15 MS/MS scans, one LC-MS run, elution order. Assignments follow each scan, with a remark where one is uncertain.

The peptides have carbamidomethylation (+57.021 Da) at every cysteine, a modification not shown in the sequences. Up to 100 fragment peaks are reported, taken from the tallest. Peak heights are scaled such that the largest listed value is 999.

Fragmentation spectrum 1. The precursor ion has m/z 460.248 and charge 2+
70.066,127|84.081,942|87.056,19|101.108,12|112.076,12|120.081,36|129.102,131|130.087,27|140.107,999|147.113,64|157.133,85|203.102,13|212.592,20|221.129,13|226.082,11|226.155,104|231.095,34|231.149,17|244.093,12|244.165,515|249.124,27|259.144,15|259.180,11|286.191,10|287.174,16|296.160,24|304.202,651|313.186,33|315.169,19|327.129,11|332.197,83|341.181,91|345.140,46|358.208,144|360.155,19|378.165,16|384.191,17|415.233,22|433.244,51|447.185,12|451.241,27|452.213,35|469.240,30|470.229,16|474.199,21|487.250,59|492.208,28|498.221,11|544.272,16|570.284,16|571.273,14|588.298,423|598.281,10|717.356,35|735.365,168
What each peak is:
84.081: immonium K-NH3
304.202: a2
244.165: y2
588.298: y5
735.365: y6
358.208: y3
129.102: y1-H2O
70.066: immonium P
226.155: y2-H2O
341.181: y3-NH3
157.133: a1
332.197: b2
147.113: y1
487.250: y4
433.244: b3
345.140: int TEN
120.081: immonium F
717.356: y6-H2O
469.240: y4-H2O
492.208: int FTEN
130.087: y1-NH3
249.124: int FT
451.241: prec-H2O^2+
415.233: b3-H2O
315.169: b2-NH3
87.056: immonium N
360.155: int FTE-H2O
470.229: y4-NH3
378.165: int FTE
544.272: b4-H2O
570.284: y5-H2O
571.273: y5-NH3
221.129: int FT-CO
244.093: int EN
101.108: immonium K
226.082: int EN-H2O
327.129: int TEN-H2O
Top candidate: K[Propionyl]FTENPK
Confidence: highly likely, 90%
Next best: -
Bonds covered: 6 of 6 | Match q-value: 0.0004 | Source protein: Hydroxyacyl-coenzyme A dehydrogenase, mitochondrial (Hadh, Q61425)

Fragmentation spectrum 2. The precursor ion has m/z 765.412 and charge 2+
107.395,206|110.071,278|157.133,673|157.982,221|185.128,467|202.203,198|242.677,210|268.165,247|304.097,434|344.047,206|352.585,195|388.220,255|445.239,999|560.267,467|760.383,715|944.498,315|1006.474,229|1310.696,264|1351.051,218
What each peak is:
445.239: y5
760.383: y8
157.133: a2
560.267: y6
185.128: b2
944.498: y9
388.220: y4
268.165: b3-H2O
Top candidate: AITATQK[Propionyl]TVDGPSGK
Confidence: about even, 40%
Next best: -

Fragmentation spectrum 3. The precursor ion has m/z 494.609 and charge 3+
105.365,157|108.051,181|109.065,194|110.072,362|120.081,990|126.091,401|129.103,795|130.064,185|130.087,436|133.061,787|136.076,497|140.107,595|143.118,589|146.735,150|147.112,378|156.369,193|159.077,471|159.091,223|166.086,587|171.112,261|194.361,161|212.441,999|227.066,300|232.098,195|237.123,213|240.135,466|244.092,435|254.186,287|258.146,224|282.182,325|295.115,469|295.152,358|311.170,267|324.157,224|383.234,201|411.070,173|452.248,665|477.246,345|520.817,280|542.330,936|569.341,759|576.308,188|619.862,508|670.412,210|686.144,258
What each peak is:
542.330: y5
129.103: y1-H2O
569.341: y9^2+
619.862: y10^2+
130.087: y1-NH3
244.092: b2
147.112: y1
227.066: b2-NH3
520.817: y8^2+
159.091: immonium W
670.412: y6
Top candidate: DQTPK[Propionyl]WKPANLK
Confidence: more likely than not, 75%
Next best: DQTPKWK[Propionyl]PANLK [less likely, 15%]
Source protein: 3-hydroxyisobutyryl-CoA hydrolase, mitochondrial (Hibch, Q8QZS1)

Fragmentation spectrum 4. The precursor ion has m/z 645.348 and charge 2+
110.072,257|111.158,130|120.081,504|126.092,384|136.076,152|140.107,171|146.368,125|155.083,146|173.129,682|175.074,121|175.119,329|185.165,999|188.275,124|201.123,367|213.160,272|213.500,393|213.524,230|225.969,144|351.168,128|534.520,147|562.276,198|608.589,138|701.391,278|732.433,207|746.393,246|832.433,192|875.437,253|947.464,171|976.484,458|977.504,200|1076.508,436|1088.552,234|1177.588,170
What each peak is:
173.129: a2
976.484: y7
201.123: b2
175.119: y1
875.437: y6
746.393: y5
562.276: y4
Top candidate: ISLTEK[Propionyl]CNLR
Confidence: highly likely, 90%
Next best: -
Bonds covered: 6 of 9 | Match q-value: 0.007 | Source protein: Molybdenum cofactor biosynthesis protein 1 (Mocs1, Q5RKZ7)

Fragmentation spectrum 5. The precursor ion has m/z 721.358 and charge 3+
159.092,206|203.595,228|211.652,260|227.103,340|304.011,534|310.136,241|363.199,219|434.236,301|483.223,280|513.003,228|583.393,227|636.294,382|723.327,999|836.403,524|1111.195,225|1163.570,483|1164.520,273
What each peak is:
723.327: y7
636.294: y6
227.103: int PE
434.236: y4
483.223: b5-H2O
310.136: y6-NH3^2+
363.199: y3
Top candidate: EATQAVLDK[Acetyl]PETLSSDASTR via the M+1 peak
Confidence: highly likely, 90%
Next best: -
Bonds covered: 4 of 19 | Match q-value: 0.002 | Source protein: Very long-chain specific acyl-CoA dehydrogenase, mitochondrial (Acadvl, P50544)

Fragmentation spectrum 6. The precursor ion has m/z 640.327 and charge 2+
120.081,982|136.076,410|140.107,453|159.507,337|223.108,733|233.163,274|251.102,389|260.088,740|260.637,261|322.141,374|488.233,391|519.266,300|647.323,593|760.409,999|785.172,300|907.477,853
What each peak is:
760.409: y5
120.081: immonium F
907.477: y6
260.088: b3
647.323: y4
519.266: y3
Top candidate: SDGLFLQK[Propionyl]CR
Confidence: highly likely, 90%
Next best: -
Bonds covered: 5 of 9 | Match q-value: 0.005 | Source protein: Isocitrate dehydrogenase [NAD] subunit alpha, mitochondrial (Idh3a, Q9D6R2)

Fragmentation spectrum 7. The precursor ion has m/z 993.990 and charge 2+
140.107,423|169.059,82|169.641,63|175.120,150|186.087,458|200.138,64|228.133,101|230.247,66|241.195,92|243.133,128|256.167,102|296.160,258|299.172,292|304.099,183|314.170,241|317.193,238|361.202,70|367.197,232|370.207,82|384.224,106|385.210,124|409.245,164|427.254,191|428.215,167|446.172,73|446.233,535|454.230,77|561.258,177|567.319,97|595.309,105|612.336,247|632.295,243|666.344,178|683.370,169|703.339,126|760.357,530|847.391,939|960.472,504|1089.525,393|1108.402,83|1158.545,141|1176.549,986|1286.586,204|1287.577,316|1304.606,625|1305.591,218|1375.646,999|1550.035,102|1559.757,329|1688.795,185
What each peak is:
1375.646: y14
1176.549: y12
847.391: y9
1304.606: y13
446.233: y4
760.357: y8
960.472: y10
186.087: b2
1089.525: y11
1559.757: y15
1287.577: y13-NH3
299.172: b3
296.160: int EK[Propionyl]-H2O
612.336: b5
632.295: y6
314.170: int EK[Propionyl]
317.193: y3
367.197: int EK[Propionyl]A-H2O
1286.586: y13-H2O
427.254: int LEK[Propionyl]
1688.795: y16
666.344: b6-NH3
561.258: y5
683.370: b6
428.215: b4
409.245: int LEK[Propionyl]-H2O
175.120: y1
1158.545: y12-H2O
243.133: int LE
703.339: y7
385.210: int EK[Propionyl]A
384.224: int K[Propionyl]AQ
595.309: b5-NH3
256.167: int K[Propionyl]A
228.133: int NL
169.059: b2-NH3
200.138: int NL-CO
Top candidate: ANLEK[Propionyl]AQSELSGAADEAAR
Confidence: highly likely, 90%
Next best: -
Bonds covered: 16 of 18 | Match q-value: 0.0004 | Source protein: ATP synthase F(1) complex subunit delta, mitochondrial (Atp5f1d, Q9D3D9)

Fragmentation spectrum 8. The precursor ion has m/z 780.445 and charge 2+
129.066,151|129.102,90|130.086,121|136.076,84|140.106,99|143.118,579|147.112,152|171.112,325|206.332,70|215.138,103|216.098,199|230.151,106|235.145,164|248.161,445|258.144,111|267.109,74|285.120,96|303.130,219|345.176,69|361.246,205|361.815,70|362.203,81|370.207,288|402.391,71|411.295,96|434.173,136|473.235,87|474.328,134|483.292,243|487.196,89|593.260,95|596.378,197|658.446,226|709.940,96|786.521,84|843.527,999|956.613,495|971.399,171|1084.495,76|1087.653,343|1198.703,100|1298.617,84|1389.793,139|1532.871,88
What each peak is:
843.527: y7
143.118: a2
956.613: y8
248.161: y2
1087.653: y9
171.112: b2
370.207: int GQK[Propionyl]
483.292: int IGQK[Propionyl]
658.446: y5
303.130: int SSQ
361.246: y3
216.098: int SQ
147.112: y1
1389.793: y12
434.173: int SSQM
474.328: y4
130.086: y1-NH3
258.144: b3
230.151: a3
215.138: int IT
411.295: int K[Propionyl]LI
285.120: int SSQ-H2O
129.102: y1-H2O
473.235: b5
345.176: b4
Top candidate: AVSSQMIGQK[Propionyl]LITK
Confidence: highly likely, 90%
Next best: -
Bonds covered: 11 of 13 | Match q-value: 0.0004 | Source protein: Succinate--CoA ligase [ADP-forming] subunit beta, mitochondrial (Sucla2, Q9Z2I9)

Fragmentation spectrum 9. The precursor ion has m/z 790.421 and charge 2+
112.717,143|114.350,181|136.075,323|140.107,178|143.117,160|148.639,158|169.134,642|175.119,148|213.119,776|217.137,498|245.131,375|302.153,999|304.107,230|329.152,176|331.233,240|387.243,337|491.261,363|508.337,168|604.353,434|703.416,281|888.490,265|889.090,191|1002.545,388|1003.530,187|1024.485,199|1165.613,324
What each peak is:
302.153: b3
217.137: a2
604.353: y4
1002.545: y8
245.131: b2
491.261: y3
1165.613: y9
136.075: immonium Y
703.416: y5
888.490: y7
331.233: y2
Top candidate: LMGLYNGQVLCK[Propionyl]K
Confidence: highly likely, 85%
Next best: LMGLYNGQVLCKK[Propionyl] [less likely, 5%]
Bonds covered: 9 of 12 | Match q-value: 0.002 | Source protein: Trifunctional enzyme subunit alpha, mitochondrial (Hadha, Q8BMS1)

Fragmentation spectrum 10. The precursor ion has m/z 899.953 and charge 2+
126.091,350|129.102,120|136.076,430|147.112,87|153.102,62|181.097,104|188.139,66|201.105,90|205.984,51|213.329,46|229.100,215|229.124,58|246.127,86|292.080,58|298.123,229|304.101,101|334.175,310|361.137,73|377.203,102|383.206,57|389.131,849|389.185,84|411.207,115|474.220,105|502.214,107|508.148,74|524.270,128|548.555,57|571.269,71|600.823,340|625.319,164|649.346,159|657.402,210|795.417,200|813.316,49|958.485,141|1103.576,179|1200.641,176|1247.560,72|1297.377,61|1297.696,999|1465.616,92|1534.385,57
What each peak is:
1297.696: y12
389.131: b3
136.076: immonium Y
126.091: immonium K(ac)-NH3
600.823: y11^2+
229.100: b2
657.402: y6
1103.576: y10
1200.641: y11
649.346: y12^2+
502.214: b4
474.220: a4
201.105: a2
361.137: a3
292.080: int MC
Top candidate: PMCIPPPYADLGK[Acetyl]AAR
Confidence: highly likely, 90%
Next best: -
Bonds covered: 6 of 15 | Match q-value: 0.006 | Source protein: Non-selective voltage-gated ion channel VDAC2 (Vdac2, Q60930)

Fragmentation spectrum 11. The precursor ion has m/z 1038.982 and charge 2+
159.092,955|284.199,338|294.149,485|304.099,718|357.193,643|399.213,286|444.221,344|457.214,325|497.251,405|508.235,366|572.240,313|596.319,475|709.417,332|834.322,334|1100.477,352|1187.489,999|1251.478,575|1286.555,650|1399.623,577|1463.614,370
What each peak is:
159.092: immonium W
1286.555: y11-CH4SO
357.193: int WK[Acetyl]
1399.623: y12-CH4SO
1251.478: y10
294.149: y2
596.319: b5-H2O
1463.614: y12
508.235: y4-CH4SO
444.221: b4
834.322: y6
709.417: b6-H2O
457.214: y3
572.240: y4
Top candidate: VGTWK[Acetyl]LVSSENFDDYM[Oxidation]K
Confidence: highly likely, 90%
Next best: -
Bonds covered: 7 of 16 | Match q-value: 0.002 | Source protein: Fatty acid-binding protein, adipocyte (Fabp4, P04117)

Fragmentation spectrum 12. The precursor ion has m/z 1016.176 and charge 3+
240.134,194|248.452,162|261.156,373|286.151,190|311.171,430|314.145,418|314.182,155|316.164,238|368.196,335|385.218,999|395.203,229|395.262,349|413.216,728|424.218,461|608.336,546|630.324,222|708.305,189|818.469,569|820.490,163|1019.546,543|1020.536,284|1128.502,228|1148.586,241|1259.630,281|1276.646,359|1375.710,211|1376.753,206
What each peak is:
385.218: a6
413.216: b6
818.469: y6
608.336: y4
1019.546: y9
424.218: y3
314.145: b5
261.156: y2
1276.646: y11
395.262: int PIK[Propionyl]
1259.630: y11-NH3
1148.586: y10
316.164: int PAF
395.203: b6-H2O
1375.710: y12
286.151: a5
Top candidate: AGGAGVPAFYTSTGYGTLVQEGGSPIK[Propionyl]YNK
Confidence: about even, 40%
Next best: -

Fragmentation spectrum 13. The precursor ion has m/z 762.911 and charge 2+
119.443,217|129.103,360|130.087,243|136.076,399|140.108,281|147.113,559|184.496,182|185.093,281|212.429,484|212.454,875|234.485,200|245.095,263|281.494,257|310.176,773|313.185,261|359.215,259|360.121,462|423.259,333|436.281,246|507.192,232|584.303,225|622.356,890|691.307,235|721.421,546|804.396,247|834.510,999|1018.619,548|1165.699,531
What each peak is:
834.510: y7
622.356: y5
310.176: y2
147.113: y1
1018.619: y8
721.421: y6
1165.699: y9
360.121: b3
136.076: immonium Y
129.103: y1-H2O
423.259: y3
185.093: a2
245.095: int PM[Oxidation]
313.185: int AQL
804.396: b6
130.087: y1-NH3
691.307: b5
507.192: b4
Top candidate: DPM[Oxidation]FK[Propionyl]LVAQLYK
Confidence: highly likely, 90%
Next best: -
Bonds covered: 8 of 11 | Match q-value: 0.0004 | Source protein: Citrate synthase, mitochondrial (Cs, Q9CZU6)

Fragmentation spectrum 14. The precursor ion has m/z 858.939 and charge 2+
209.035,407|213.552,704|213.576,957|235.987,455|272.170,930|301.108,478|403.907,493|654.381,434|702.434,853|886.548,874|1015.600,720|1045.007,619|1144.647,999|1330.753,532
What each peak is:
1144.647: y9
272.170: y2
886.548: y7
702.434: y5
1015.600: y8
Top candidate: NTGNWEEALK[Propionyl]FVPR
Confidence: less likely, 35%
Next best: -

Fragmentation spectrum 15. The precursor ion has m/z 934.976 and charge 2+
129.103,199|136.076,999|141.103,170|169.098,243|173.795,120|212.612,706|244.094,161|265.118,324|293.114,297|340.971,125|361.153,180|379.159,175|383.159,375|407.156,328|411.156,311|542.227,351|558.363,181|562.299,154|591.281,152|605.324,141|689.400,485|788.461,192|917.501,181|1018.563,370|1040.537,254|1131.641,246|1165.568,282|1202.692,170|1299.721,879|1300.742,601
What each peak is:
136.076: immonium Y
1299.721: y11
689.400: y5
1018.563: y8
407.156: b4
265.118: a2
293.114: b2
1131.641: y9
169.098: int PA
129.103: y1-H2O
788.461: y6
917.501: y7
558.363: y4
379.159: a4
141.103: int PA-CO
1202.692: y10
244.094: int EGG
Top candidate: YEGGYPALTEVMNK[Propionyl]LK
Confidence: highly likely, 90%
Next best: -
Bonds covered: 10 of 15 | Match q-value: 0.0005 | Source protein: Protein NipSnap homolog 2 (Nipsnap2, O55126)

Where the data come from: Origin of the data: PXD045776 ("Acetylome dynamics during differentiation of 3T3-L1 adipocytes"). Sampled organism(s): Mus musculus. The sample: strain: 3T3-L1; material: differentiating adipocyte cells; extract: acetyl-lysine peptide immunoaffinity enrichment. The protease here was trypsin. The instrument used was Q Exactive HF.